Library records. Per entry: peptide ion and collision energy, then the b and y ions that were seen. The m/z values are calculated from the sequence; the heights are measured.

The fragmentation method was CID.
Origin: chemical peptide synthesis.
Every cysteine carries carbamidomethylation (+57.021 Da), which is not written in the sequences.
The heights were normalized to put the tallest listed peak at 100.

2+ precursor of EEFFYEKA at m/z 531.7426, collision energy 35
218.150 <12> (y2) | 259.092 <4> (b2) | 329.166 <8> (y5^2+) | 347.193 <19> (y3) | 402.700 <9> (y6^2+) | 406.161 <2> (b3) |
487.219 <65> (b7^2+) | 510.256 <100> (y4) | 657.324 <13> (y5) | 716.293 <1> (b5) | 804.393 <10> (y6) | 845.335 <5> (b6)

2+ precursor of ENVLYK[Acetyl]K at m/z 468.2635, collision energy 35
147.113 <6> (y1) | 244.093 <9> (b2) | 297.186 <18> (y4^2+) | 317.218 <94> (y2) | 343.161 <10> (b3) | 346.721 <2> (y5^2+) |
395.211 <1> (b6^2+) | 403.742 <5> (y6^2+) | 456.245 <11> (b4) | 480.282 <100> (y3) | 593.366 <48> (y4) | 619.309 <5> (b5) |
692.434 <14> (y5) | 789.414 <10> (b6) | 806.477 <3> (y6)

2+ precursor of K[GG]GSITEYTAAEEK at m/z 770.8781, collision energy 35
276.155 <9> (y2) | 300.167 <20> (b2) | 387.199 <20> (b3) | 405.198 <6> (y3) | 406.195 <1> (y7^2+) | 447.222 <2> (b7^2+) |
470.717 <1> (y8^2+) | 476.235 <17> (y4) | 500.283 <28> (b4) | 547.272 <19> (y5) | 568.783 <1> (b10^2+) | 601.330 <12> (b5) |
633.304 <1> (b11^2+) | 648.320 <29> (y6) | 649.809 <6> (y12^2+) | 697.825 <2> (b12^2+) | 730.373 <20> (b6) | 811.383 <41> (y7) |
893.436 <16> (b7) | 940.426 <35> (y8) | 994.484 <11> (b8) | 1041.474 <100> (y9) | 1065.521 <13> (b9) | 1136.558 <15> (b10) |
1154.558 <29> (y10) | 1241.590 <36> (y11) | 1265.601 <18> (b11) | 1298.611 <14> (y12) | 1394.643 <8> (b12)

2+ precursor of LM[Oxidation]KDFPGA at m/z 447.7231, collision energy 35
147.076 <1> (y2) | 244.129 <70> (y3) | 261.127 <19> (b2) | 326.162 <1> (b5^2+) | 374.689 <34> (b6^2+) | 389.222 <35> (b3) |
391.198 <32> (y4) | 403.199 <54> (b7^2+) | 504.249 <9> (b4) | 506.225 <2> (y5) | 634.320 <100> (y6) | 651.317 <47> (b5) |
748.370 <3> (b6) | 781.355 <31> (y7) | 805.391 <5> (b7)

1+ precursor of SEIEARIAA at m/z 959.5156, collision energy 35
330.166 <2> (b3) | 430.277 <8> (y4) | 459.209 <7> (b4) | 501.314 <100> (y5) | 530.246 <8> (b5) | 630.357 <3> (y6) |
686.347 <44> (b6) | 743.441 <84> (y7) | 799.431 <8> (b7) | 870.468 <24> (b8) | 872.484 <3> (y8)